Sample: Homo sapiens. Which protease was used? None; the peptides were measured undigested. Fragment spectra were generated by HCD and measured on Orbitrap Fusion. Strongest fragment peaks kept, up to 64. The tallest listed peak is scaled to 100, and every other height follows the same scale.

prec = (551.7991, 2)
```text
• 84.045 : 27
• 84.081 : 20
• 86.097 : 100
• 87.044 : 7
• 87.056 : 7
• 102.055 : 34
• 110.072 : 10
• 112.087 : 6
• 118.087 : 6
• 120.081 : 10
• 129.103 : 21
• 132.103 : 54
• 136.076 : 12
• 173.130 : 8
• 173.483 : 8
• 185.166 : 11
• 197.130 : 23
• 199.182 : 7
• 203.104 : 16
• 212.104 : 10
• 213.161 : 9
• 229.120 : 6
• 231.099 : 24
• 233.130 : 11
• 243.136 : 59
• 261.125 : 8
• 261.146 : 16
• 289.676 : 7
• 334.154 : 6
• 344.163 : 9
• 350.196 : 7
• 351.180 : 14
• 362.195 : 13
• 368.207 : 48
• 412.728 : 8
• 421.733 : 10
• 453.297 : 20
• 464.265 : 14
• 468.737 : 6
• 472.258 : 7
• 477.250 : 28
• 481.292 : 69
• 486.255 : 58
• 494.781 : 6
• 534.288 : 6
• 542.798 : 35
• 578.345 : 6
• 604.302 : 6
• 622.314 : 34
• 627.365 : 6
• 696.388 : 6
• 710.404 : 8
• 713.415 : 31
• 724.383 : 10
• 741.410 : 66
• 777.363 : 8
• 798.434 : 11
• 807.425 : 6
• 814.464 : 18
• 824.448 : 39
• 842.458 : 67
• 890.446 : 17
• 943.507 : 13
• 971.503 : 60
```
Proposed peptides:
#1 NPRIPYTEL (99%)
PTMs: none; Formula: C50H79N13O15; Calculated mass: 1101.5819 Da; Mass error: +1.6 ppm; Share of listed intensity explained: 82%; Bond coverage: 8 of 8; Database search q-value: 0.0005; Source protein: Histone acetyltransferase KAT2A (KAT2A, Q92830); Residues: 656-664; Protein's organism: Homo sapiens; Observed mass: 1101.584 Da; Residues whose order the peaks leave open: none
Identified fragments: imm(E-H2O) 84.05; imm(L/I) 86.10; a1 87.06; imm(E) 102.06; imm(R-NH3) 112.09; y1 132.10; imm(Y) 136.08; internal-TE-CO 203.10; b2 212.10; internal-TE 231.10; internal-PY-CO 233.13; y2-H2O 243.14; internal-PY 261.13; y2 261.15; b5^2+ 289.68; b3-H2O 350.20; b3-NH3 351.18; y3 362.20; b3 368.21; b7-H2O^2+ 412.73; b7^2+ 421.73; a4 453.30; b4-NH3 464.27; b8-H2O^2+ 477.25; b4 481.29; b8^2+ 486.26; y8^2+ 494.78; precursor-H2O^2+ 542.80; b5 578.35; y5-H2O 604.30; y5 622.31; internal-PRIPY 627.37; a6 713.42; b6-NH3 724.38; b6 741.41; a7 814.46; b7-H2O 824.45; b7 842.46; a8 943.51; b8 971.50